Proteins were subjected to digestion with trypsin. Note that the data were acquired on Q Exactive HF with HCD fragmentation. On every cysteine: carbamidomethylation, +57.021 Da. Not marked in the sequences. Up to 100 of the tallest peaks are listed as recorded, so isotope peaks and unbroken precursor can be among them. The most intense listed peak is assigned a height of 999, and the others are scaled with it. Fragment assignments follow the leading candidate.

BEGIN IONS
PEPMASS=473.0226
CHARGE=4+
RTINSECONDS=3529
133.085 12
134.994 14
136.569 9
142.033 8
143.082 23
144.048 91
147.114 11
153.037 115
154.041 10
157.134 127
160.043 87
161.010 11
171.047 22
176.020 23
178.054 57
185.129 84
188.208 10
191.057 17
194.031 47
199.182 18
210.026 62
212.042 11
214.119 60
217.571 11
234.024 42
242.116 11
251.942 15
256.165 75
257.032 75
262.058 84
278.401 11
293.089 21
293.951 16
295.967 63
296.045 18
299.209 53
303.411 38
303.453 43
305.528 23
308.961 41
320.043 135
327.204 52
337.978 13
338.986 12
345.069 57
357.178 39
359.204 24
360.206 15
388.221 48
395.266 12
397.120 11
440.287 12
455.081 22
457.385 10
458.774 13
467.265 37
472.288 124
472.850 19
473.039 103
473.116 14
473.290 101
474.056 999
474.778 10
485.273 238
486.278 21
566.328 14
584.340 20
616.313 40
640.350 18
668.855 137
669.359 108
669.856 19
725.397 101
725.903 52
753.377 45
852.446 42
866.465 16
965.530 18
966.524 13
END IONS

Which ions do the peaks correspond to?
147.114 y1 +K; 388.221 y4 +PGS; 485.273 y5 +P; 616.313 y6 +M; 753.377 y7 +H; 866.465 y8 +I; 640.350 y12(2+); 668.855 y13(2+) +G; 725.397 y14(2+) +L; 185.129 b2 +LA; 256.165 b3 +A; 327.204 b4 +A; 440.287 b5 +I; 467.265 y5-H2O; 157.134 a2; 299.209 a4; 214.119 internal AAA; 242.116 internal PGS; 486.278 y5 13C; 669.359 y13(2+) 13C; 669.856 y13(2+) 13C2; 725.903 y14(2+) 13C

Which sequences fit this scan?
LAAAILGGVEKIHMPPGSK
Confidence in the match: 99%

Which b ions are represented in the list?
b2, b3, b4 and b5.